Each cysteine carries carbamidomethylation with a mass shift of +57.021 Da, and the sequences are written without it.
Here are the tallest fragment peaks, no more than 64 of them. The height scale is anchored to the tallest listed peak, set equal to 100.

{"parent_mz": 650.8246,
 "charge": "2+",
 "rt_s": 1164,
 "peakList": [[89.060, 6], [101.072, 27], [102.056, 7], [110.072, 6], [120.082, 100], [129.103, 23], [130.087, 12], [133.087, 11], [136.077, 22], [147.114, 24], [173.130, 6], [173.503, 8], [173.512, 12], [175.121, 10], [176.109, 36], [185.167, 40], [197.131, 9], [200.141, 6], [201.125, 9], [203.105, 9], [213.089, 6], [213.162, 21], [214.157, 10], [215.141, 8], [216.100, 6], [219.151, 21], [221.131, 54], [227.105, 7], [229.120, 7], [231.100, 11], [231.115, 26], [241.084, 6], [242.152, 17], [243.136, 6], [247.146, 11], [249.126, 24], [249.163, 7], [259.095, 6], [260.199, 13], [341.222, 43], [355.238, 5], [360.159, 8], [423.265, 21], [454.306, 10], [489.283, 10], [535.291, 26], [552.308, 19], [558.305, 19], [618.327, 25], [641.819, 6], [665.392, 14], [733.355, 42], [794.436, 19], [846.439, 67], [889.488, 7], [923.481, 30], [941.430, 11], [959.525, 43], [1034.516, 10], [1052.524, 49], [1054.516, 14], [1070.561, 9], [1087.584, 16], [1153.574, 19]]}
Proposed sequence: FTEEEIEYLK
Posterior probability: 99%
Error: +8.6 ppm
Share of listed intensity explained: 42%
Cleavages seen: 9 of 9
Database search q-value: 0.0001
Protein: Nicotinate phosphoribosyltransferase (NPT1, P39683)
Observed mass: 1299.635 Da
Residues the ladder does not order: none
Labelled peaks: 147.114 -> y_1; 260.199 -> y_2; 423.265 -> y_3; 552.308 -> y_4; 665.392 -> y_5; 794.436 -> y_6; 923.481 -> y_7; 1052.524 -> y_8; 1153.574 -> y_9; 249.126 -> b_2; 129.103 -> y_1-H2O; 130.087 -> y_1-NH3; 1034.516 -> y_8-H2O; 231.115 -> b_2-H2O; 360.159 -> b_3-H2O; 221.131 -> a_2; 641.819 -> parent-H2O++; 102.056 -> immonium E; 120.082 -> immonium F; 136.077 -> immonium Y

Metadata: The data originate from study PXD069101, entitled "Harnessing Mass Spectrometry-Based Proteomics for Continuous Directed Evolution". The sample originates from Saccharomyces cerevisiae. The sample: method: nano C18 LC, Orbitrap Fusion DDA, label-free. The enzyme used for digestion was trypsin. Fragment ions were generated by HCD.